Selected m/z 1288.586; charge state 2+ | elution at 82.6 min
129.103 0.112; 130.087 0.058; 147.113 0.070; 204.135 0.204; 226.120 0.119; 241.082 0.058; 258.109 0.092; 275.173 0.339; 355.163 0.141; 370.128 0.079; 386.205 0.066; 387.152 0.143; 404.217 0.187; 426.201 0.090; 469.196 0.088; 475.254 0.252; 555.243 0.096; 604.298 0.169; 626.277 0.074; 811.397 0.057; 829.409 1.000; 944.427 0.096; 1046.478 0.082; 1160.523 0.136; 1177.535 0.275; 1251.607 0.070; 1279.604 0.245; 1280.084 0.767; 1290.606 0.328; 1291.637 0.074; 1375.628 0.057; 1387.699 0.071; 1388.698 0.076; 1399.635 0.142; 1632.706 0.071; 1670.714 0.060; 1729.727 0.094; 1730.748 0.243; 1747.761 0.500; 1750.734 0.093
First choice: QEEVFSWRDPTQEDPQEAEAGK
How sure: 99%
Formula: C110H162N30O42; Calculated mass: 2575.1463 Da; Cleavages seen: 12 of 21; Protein match: Succinate--CoA ligase [ADP-forming] subunit beta, mitochondrial (LSC2, A0A1D8PTB5); Protein's organism: Candida albicans
Labelled peaks: y1-H2O at 129.103; y1-NH3 at 130.087; y1 at 147.113; y2 at 204.135; int. PQ at 226.120; b2-NH3 at 241.082; b2 at 258.109; y3 at 275.173; int. PQE at 355.163; b3-NH3 at 370.128; y4-H2O at 386.205; b3 at 387.152; y4 at 404.217; int. PQEA at 426.201; b4-NH3 at 469.196; y5 at 475.254; int. PQEAE at 555.243; y6 at 604.298; int. PQEAEA at 626.277; y8-H2O at 811.397; y8 at 829.409; y9 at 944.427; b9 at 1177.535; parent-NH3²⁺ at 1280.084; b11 at 1375.628; y13 at 1399.635; b14-NH3 at 1730.748; b14 at 1747.761

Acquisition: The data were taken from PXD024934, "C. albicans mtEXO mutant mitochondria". The sample material stems from Candida albicans. Digested with trypsin. Setup: LTQ Orbitrap Elite, HCD.